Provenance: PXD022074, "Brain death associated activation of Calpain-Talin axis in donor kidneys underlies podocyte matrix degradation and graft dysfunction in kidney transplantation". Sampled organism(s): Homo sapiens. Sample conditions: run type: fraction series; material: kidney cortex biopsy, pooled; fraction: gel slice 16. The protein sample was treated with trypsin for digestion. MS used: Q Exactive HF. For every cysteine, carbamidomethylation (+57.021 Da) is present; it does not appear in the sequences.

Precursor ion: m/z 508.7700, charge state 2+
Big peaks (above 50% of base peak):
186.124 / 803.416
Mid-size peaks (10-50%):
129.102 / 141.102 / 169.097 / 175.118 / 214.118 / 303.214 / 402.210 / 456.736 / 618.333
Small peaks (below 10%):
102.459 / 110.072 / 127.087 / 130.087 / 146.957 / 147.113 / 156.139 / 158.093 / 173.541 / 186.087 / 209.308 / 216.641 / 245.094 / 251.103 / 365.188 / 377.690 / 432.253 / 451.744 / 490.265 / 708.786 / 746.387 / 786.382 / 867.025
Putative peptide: NVGQWEKR (confidence 0.99)
Modified residues: none
Matched intensity: 68%
Bond coverage: 7 of 7
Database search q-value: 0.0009
Protein match: 11-beta-hydroxysteroid dehydrogenase type 2 (HSD11B2, P80365)
Residues: 272-279
Order not fixed by the main ion series: none
Explained peaks: y1-NH3+ = 158.093, y1+ = 175.118, internal GQ = 186.087, a2+ = 186.124, b2+ = 214.118, y2+ = 303.214, y5-NH3++ = 365.188, y6++ = 402.210, y3+ = 432.253, y7++ = 451.744, y4+ = 618.333, y5+ = 746.387, y6-NH3+ = 786.382, y6+ = 803.416